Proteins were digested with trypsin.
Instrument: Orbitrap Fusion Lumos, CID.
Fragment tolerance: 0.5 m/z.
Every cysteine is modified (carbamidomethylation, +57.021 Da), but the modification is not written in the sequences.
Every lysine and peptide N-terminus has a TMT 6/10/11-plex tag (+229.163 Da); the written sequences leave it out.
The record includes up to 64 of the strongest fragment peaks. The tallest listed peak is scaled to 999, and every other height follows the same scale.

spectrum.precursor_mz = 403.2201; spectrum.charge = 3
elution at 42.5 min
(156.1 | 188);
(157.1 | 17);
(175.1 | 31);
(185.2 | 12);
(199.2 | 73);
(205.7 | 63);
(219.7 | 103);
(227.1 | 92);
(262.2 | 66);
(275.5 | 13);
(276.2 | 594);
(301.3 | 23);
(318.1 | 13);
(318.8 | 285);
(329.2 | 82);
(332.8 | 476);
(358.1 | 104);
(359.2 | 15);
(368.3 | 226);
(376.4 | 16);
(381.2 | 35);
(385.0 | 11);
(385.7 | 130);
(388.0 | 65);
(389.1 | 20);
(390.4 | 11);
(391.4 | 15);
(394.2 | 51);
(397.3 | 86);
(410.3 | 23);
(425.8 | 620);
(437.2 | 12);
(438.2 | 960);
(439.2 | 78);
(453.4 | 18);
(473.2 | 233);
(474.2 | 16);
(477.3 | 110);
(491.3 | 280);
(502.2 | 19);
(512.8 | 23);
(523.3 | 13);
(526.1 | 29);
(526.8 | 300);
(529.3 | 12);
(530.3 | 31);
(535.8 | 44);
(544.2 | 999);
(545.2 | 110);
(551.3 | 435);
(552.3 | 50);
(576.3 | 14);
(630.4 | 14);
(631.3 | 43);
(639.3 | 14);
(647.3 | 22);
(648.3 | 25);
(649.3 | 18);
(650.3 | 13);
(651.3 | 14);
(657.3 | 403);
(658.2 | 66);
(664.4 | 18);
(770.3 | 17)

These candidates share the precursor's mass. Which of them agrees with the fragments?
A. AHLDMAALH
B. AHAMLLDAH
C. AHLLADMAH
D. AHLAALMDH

C fits best. A count of matched b and y ions gives 12 for A, 9 for B, 20 for C and 11 for D.

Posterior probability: 0.99
Labelled peaks: 544.2: y5, 438.2: b2, 425.8: b6^2, 276.2: b3^2, 332.8: b4^2, 551.3: b3, 657.3: y6, 526.8: b8^2, 491.3: b7^2, 473.2: y4, 368.3: b5^2, 156.1: y1, 385.7: y7^2, 545.2: y5 iso1, 358.1: y3, 219.7: b2^2, 227.1: y2, 397.3: precursor-18^3, 329.2: y6^2, 439.2: b2 iso1, 658.2: y6 iso1, 552.3: b3 iso1, 301.3: b1, 410.3: a2, 474.2: y4 iso1, 359.2: y3 iso1